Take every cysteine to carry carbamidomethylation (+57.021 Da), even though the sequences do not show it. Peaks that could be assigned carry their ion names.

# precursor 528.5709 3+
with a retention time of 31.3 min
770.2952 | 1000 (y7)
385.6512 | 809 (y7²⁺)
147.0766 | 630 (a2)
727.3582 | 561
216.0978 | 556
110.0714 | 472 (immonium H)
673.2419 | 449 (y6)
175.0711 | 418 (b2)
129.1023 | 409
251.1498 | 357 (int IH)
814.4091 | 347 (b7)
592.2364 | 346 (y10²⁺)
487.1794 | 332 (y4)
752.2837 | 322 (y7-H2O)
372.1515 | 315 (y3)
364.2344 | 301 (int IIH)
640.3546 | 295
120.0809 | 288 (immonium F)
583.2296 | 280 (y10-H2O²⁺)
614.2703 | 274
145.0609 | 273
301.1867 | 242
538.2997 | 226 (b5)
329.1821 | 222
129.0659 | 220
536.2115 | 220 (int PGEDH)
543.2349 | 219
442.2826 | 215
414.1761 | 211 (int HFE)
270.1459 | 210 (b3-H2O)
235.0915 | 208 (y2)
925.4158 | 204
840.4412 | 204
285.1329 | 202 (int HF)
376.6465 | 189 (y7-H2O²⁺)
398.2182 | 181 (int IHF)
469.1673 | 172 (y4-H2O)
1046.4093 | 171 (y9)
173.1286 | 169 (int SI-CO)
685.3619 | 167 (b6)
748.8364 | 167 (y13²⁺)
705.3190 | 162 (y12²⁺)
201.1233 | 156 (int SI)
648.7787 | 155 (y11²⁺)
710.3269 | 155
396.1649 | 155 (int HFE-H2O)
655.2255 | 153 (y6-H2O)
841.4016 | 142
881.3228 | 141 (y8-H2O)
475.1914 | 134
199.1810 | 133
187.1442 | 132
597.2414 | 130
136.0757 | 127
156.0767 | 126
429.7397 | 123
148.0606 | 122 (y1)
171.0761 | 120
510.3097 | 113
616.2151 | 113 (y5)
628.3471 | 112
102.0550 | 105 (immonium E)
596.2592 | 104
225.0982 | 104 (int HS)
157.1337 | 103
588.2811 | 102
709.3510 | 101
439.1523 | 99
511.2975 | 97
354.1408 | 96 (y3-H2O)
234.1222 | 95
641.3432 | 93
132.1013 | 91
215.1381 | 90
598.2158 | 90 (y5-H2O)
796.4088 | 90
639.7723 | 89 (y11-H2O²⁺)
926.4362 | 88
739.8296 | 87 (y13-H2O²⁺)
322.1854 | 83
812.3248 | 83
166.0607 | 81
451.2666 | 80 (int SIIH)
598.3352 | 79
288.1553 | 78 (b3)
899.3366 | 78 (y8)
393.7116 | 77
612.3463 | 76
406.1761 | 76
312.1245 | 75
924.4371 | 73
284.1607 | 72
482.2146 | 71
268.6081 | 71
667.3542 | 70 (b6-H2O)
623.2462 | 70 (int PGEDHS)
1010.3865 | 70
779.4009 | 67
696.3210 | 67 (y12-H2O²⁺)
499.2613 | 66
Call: SSIIHFEPGEDHSE - 0.99
Modifications: none
Formula: C68H98N18O26
Theoretical neutral mass: 1582.6900 Da
Error: +0.6 ppm
Share of listed intensity explained: 59%
Cleavages seen: 13 of 13
Precursor neutral mass: 1582.691 Da

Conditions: Sample conditions: run type: standard. Precursors were fragmented using HCD. Origin: chemical peptide synthesis.